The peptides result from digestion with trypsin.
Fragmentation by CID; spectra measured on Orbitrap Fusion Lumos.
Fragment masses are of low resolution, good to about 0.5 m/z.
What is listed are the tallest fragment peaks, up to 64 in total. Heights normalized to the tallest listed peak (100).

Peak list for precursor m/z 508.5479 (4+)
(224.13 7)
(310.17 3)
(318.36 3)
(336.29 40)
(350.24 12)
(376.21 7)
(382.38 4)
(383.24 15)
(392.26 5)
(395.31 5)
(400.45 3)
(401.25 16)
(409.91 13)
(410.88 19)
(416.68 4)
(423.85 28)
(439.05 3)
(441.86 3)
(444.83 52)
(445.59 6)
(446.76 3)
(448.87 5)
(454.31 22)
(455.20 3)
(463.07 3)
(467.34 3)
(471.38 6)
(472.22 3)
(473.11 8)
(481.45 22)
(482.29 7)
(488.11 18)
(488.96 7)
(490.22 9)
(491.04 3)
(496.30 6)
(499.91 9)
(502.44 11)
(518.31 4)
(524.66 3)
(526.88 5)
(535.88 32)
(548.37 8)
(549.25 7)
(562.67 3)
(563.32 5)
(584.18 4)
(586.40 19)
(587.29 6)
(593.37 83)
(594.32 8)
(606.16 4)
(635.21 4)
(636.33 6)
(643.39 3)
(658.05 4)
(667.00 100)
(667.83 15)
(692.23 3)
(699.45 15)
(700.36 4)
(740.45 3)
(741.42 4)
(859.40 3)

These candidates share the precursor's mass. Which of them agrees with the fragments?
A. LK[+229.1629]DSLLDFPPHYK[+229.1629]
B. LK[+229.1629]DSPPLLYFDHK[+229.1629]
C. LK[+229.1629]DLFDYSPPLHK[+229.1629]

Candidate C.

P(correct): 99%
What each peak is:
350.24 b4^2
376.21 y1
410.88 y5^2
423.85 b5^2
444.83 y9^3
454.31 y6^2 or b2-NH3
471.38 b2
481.45 b6^2
535.88 y7^2
586.40 b3
587.29 b3 M+1
593.37 y8^2
667.00 y9^2
699.45 b4
700.36 b4 M+1